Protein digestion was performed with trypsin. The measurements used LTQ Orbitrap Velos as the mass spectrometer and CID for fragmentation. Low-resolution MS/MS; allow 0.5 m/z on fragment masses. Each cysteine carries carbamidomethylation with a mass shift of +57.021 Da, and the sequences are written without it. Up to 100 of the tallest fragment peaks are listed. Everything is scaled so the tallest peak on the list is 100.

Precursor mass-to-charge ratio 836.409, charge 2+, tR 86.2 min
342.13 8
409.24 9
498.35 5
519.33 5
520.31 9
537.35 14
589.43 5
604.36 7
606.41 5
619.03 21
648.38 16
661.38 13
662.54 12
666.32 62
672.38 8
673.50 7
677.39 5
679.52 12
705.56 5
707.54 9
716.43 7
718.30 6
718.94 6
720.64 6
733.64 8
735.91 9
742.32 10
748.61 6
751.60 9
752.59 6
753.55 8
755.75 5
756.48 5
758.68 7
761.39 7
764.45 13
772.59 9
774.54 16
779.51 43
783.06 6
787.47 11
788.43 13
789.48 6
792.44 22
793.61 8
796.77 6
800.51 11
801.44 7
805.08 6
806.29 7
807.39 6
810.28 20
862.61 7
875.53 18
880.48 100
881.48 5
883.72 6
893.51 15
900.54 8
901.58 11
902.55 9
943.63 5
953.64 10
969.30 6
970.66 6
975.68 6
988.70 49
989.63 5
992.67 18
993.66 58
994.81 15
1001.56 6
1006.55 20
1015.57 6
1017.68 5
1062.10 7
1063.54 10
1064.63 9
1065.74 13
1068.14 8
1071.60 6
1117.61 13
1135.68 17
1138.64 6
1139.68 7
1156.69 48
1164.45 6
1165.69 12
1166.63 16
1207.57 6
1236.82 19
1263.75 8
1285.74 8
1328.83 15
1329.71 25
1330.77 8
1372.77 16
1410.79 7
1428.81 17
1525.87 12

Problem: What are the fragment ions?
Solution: 409.24 [y3 +FDK] | 537.35 [y4 +Q] | 666.32 [y5 +E] | 779.51 [y6 +I] | 880.48 [y7 +T] | 993.66 [y8 +L] | 1156.69 [y9 +Y] | 1285.74 [y10 +E] | 1372.77 [y11 +S] | 751.60 [y12^2 +E] | 792.44 [b7] | 893.51 [b8 +T] | 1006.55 [b9 +I] | 1135.68 [b10 +E] | 1263.75 [b11 +Q] | 1410.79 [b12 +F] | 1525.87 [b13 +D] | 519.33 [y4-H2O] | 520.31 [y4-NH3] | 648.38 [y5-H2O] | 761.39 [y6-H2O] | 975.68 [y8-H2O] | 1138.64 [y9-H2O] | 1139.68 [y9-NH3] | 498.35 [b5-H2O] | 661.38 [b6-H2O] | 774.54 [b7-H2O] | 875.53 [b8-H2O] | 1117.61 [b10-H2O] | 764.45 [a7] | 793.61 [b7 iso1] | 881.48 [y7 iso1] | 994.81 [y8 iso1]

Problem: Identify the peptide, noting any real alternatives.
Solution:
* GIESEYLTIEQFDK [0.99]